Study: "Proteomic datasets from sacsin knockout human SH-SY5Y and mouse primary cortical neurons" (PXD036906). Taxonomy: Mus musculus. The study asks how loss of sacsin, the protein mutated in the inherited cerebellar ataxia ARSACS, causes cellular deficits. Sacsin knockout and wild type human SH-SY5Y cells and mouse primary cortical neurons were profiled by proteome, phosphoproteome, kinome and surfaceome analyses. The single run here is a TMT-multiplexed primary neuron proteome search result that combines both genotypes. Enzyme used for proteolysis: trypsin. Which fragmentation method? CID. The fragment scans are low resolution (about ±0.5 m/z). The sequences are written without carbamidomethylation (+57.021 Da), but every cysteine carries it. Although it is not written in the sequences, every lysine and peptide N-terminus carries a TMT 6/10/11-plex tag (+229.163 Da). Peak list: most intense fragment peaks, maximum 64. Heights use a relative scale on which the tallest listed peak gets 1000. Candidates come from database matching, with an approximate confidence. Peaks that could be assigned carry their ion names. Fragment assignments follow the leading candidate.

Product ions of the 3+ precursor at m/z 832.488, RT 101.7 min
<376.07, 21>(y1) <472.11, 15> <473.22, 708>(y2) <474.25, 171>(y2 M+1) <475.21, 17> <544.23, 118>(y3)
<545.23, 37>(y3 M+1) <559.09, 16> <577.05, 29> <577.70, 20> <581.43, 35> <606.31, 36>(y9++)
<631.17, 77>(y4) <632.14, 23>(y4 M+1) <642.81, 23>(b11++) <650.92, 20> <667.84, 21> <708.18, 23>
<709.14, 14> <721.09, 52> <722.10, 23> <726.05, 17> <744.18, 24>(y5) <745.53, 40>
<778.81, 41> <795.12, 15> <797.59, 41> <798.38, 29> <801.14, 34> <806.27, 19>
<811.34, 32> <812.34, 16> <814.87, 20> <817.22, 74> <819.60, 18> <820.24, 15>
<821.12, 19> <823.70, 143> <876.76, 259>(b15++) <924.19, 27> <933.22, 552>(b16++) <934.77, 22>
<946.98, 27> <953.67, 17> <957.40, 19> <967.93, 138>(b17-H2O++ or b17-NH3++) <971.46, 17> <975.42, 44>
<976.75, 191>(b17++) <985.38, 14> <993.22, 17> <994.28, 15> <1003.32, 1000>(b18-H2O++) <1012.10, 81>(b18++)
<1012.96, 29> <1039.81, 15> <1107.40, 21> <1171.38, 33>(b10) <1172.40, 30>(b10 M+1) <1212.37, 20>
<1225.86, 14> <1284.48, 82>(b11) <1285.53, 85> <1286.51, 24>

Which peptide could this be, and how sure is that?
1. LGLQDGSASLLPEQLLSAPK	firm, 99%

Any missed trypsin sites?
Zero.

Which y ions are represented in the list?
y1, y2, y3, y4, y5 and y9.